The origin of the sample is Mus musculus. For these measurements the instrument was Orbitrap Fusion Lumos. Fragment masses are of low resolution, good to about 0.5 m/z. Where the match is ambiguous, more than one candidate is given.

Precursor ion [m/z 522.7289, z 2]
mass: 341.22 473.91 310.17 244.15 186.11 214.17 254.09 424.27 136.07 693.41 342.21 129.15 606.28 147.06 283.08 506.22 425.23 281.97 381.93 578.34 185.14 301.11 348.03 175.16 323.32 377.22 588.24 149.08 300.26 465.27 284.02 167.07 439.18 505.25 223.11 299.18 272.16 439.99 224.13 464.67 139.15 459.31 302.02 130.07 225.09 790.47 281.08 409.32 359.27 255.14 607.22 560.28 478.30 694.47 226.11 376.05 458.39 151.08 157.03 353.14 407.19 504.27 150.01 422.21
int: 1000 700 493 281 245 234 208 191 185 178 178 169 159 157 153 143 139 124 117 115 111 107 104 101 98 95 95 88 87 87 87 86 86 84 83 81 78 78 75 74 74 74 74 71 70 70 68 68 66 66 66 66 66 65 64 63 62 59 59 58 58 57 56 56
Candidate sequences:
#1 S[Phospho]PSGASHPPK (90%)
#2 SPS[Phospho]GASHPPK (10%)
The fragments leave the site open.
Mods: phosphorylation on S1 | Elemental formula: C41H66N13O17P | Calculated monoisotopic mass: 1043.4437 Da | Precursor error: -0.5 ppm | Source protein: CapZ-interacting protein (Rcsd1, Q3UZA1) | Taxon: Mus musculus | Precursor neutral mass: 1043.443 Da
Peak assignments, assuming the first: y1+ 147.06 | y2+ 244.15 | y3+ 341.22 | y4+ 478.30 | y7+ 693.41 | y9++ 439.18 | y1-H2O+ 129.15 | b2-H3PO4+ 167.07 | b3-H3PO4+ 254.09 | b7-H3PO4+ 606.28 | p-H3PO4++ 473.91 | b7-H3PO4+ iso1 607.22 | y7+ iso1 694.47